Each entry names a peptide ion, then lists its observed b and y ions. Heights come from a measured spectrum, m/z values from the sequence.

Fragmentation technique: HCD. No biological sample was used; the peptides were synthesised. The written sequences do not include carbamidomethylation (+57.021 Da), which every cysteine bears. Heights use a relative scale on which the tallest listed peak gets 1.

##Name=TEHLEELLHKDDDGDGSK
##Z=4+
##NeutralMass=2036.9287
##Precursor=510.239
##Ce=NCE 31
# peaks
	147.113=0.33 = y1
	231.098=0.24 = b2
	234.145=0.11 = y2
	291.166=0.31 = y3
	358.488=0.10 = y10^3
	368.156=0.17 = b3
	396.183=0.16 = y11^3
	406.193=0.09 = y4
	449.230=0.07 = b11^3
	463.215=0.30 = y5
	468.699=0.14 = y9^2
	481.241=0.12 = b4
	483.251=0.12 = b8^2
	487.572=0.08 = b12^3
	525.914=0.11 = b13^3
	537.228=0.78 = y10^2
	551.780=0.10 = b9^2
	557.600=0.13 = y15^3
	578.242=0.11 = y6
	583.264=0.09 = b15^3
	593.770=0.40 = y11^2
	603.287=1.00 = y16^3
	610.283=0.19 = b5
	650.312=0.23 = y12^2
	714.834=0.14 = y13^2
	730.854=0.11 = b12^2
	739.326=0.41 = b6
	779.355=0.12 = y14^2
	808.296=0.10 = y8
	852.410=0.19 = b7
	936.391=0.18 = y9

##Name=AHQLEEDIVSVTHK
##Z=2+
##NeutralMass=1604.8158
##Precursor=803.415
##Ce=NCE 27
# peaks
	147.113=0.28 = y1
	209.103=1.00 = b2
	284.172=0.13 = y2
	337.162=0.61 = b3
	385.219=0.22 = y3
	450.246=0.19 = b4
	571.320=0.27 = y5
	579.289=0.15 = b5
	670.388=0.12 = y6
	730.362=0.10 = b13^2
	767.897=0.37 = y13^2
	783.472=0.12 = y7
	823.358=0.10 = b7
	936.442=0.23 = b8
	1027.542=0.19 = y9
	1035.510=0.19 = b9
	1122.543=0.16 = b10
	1156.584=0.37 = y10
	1269.668=0.53 = y11
	1322.659=0.10 = b12
	1397.727=0.49 = y12

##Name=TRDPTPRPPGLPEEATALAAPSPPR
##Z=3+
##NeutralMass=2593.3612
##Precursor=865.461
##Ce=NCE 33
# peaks
	175.119=0.08 = y1
	258.156=0.12 = b2
	272.172=0.03 = y2
	277.158=0.03 = y5^2
	369.224=0.10 = y3
	373.183=1.00 = b3
	412.722=0.10 = b7^2
	461.249=0.01 = b8^2
	538.286=0.04 = b10^2
	553.309=0.20 = y5
	571.283=0.06 = b5
	594.828=0.04 = b11^2
	624.346=0.12 = y6
	695.383=0.17 = y7
	703.867=0.03 = y14^2
	707.875=0.10 = b13^2
	772.397=0.11 = b14^2
	807.915=0.03 = b15^2
	808.468=0.11 = y8
	824.437=0.03 = b7
	879.505=0.10 = y9
	885.973=0.15 = y18^2
	893.958=0.06 = b17^2
	950.500=0.03 = b18^2
	964.023=0.01 = y19^2
	980.552=0.07 = y10
	986.018=0.05 = b19^2
	1012.550=0.05 = y20^2
	1021.537=0.10 = b20^2
	1051.589=0.08 = y11
	1111.600=0.73 = y22^2
	1113.579=0.07 = b22^2
	1169.114=0.07 = y23^2
	1180.632=0.07 = y12
	1309.675=0.03 = y13
	1406.727=0.07 = y14
	1770.938=0.02 = y18

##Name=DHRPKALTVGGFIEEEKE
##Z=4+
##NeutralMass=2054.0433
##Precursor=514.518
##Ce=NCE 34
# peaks
	148.060=1.00 = y1
	276.155=0.44 = y2
	388.687=0.07 = y6^2
	405.198=0.24 = y3
	409.194=0.25 = b3
	409.735=0.03 = b7^2
	460.259=0.08 = b8^2
	509.793=0.15 = b9^2
	534.241=0.27 = y4
	566.815=0.72 = b11^2
	640.349=0.77 = b12^2
	663.283=0.75 = y5
	696.891=0.10 = b13^2
	776.367=0.17 = y6
	818.463=0.05 = b7

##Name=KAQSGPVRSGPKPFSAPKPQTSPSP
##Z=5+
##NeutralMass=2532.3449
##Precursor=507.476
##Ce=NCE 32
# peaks
	116.071=1.00 = y1
	200.139=0.03 = b2
	203.103=0.03 = y2
	328.198=0.02 = b3
	398.563=0.01 = b12^3
	412.741=0.02 = b8^2
	415.230=0.01 = b4
	430.914=0.04 = b13^3
	472.251=0.02 = b5
	479.937=0.06 = b14^3
	484.767=0.03 = b10^2
	508.948=0.05 = b15^3
	532.627=0.09 = b16^3
	533.294=0.10 = b11^2
	564.978=0.04 = b17^3
	597.341=0.14 = b12^2
	607.676=0.02 = b18^3
	640.027=0.02 = b19^3
	668.373=0.02 = b7
	682.713=0.02 = b20^3
	707.048=0.01 = y21^3
	716.396=0.02 = b21^3
	719.402=0.03 = b14^2
	745.406=0.07 = b22^3
	762.918=0.01 = b15^2
	798.436=0.06 = b16^2
	846.963=0.02 = b17^2
	911.010=0.02 = b18^2
	911.506=0.01 = b9
	1065.580=0.01 = b11

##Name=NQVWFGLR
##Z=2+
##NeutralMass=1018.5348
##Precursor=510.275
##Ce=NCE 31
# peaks
	175.119=0.07 = y1
	243.109=0.55 = b2
	288.203=0.01 = y2
	339.690=0.01 = y5^2
	342.177=0.15 = b3
	345.224=0.17 = y3
	492.293=0.34 = y4
	678.372=1.00 = y5
	777.441=0.77 = y6
	905.499=0.01 = y7

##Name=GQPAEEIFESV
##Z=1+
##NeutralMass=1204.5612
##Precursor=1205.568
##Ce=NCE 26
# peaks
	186.087=0.06 = b2
	354.177=0.07 = b4
	483.220=0.11 = b5
	612.262=0.46 = b6
	725.346=1.00 = b7
	852.399=0.09 = y7
	872.415=0.54 = b8
	1001.457=0.75 = b9
	1020.488=0.98 = y9
	1088.490=0.42 = b10